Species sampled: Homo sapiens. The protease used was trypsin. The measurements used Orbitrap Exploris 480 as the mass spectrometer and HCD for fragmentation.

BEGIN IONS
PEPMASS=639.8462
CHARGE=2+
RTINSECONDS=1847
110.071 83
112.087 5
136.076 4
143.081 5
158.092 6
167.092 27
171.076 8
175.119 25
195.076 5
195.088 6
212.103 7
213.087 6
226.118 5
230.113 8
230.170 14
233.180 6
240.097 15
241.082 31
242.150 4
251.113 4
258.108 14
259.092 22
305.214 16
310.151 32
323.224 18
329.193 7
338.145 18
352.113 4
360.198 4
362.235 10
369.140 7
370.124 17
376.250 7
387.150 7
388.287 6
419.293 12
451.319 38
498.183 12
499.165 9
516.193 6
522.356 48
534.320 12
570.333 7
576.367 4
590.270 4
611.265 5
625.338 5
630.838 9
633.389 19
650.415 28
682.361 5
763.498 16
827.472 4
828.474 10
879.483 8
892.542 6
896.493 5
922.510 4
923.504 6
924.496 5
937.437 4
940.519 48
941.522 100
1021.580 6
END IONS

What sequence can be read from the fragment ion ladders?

The neutral mass calculated from the precursor m/z 639.8462 and charge 2+ is 1277.678 Da.

The y ladder begins at 19.018 (water plus a proton) and is read from the C-terminus:
y1 451.319: +432.301 = K(+304.21)
y2 522.356: +71.037 = A
y3 650.415: +128.059 = Q
y4 763.498: +113.083 = L/I
y5 892.542: +129.044 = E
y6 1021.580: +129.038 = E
Remainder from the last y ion to MH+: 257.11 = a gap that fits A + W, or E + Q (order open)

Take a proton (1.007) as the start and read the b series from the N-terminus:
b2 258.108: +257.101 = a gap that fits A + W, or C(+57.02) + P, or E + Q (order open)
b3 387.150: +129.042 = E
b4 516.193: +129.043 = E

Partial sequence: <gap 257.101>EELQAK(+304.21). Leu and Ile weigh the same, so both are written L.

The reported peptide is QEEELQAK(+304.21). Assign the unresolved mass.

257.101: QE, 257.101 by calculation
The peptide's calculated mass is 1277.679 Da.

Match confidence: very strong
Labelled peaks: y1 451.319; y2 522.356; y3 650.415; y4 763.498; y5 892.542; y6 1021.580; b2 258.108; b3 387.150; b4 516.193; y3-NH3 633.389; b2-H2O 240.097; b2-NH3 241.082; b3-H2O 369.140; b3-NH3 370.124; b4-H2O 498.183; b4-NH3 499.165; b5-H2O 611.265; a2 230.113; precursor-H2O 2+ 630.838; cleaved tag 305.214